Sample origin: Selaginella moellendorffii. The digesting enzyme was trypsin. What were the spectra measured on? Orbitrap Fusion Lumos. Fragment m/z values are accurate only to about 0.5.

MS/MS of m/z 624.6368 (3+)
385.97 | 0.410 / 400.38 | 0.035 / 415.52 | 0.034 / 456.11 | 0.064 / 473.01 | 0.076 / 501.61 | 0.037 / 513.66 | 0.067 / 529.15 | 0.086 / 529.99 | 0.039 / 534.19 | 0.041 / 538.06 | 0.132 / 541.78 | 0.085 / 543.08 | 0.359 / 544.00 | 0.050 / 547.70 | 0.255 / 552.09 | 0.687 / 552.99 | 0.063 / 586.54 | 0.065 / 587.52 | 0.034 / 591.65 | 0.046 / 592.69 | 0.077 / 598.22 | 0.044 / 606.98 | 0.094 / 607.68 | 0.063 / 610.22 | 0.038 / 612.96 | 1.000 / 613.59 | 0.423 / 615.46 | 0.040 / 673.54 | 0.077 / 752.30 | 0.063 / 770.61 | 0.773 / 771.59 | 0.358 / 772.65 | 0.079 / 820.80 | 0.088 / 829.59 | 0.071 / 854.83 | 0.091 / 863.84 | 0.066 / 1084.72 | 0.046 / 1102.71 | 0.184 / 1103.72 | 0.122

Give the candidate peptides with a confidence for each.
LTHNAYEDGTPSWGPVK
Probability correct: 0.99
Not ruled out: n/a

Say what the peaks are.
y7²⁺ 385.97
y4 400.38
b7²⁺ 415.52
b8²⁺ 473.01
b9²⁺ 501.61
b10-H2O²⁺ 543.08
y15-H2O³⁺ or y15-NH3³⁺ 547.70
b10²⁺ 552.09
y5 586.54
y6 673.54
y7 770.61
y7 isotope 771.59
y15-H2O²⁺ 820.80
b16-H2O²⁺ 854.83
b10-H2O 1084.72
b10 1102.71
b10 isotope 1103.72

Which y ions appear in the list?
y4, y5, y6 and y7.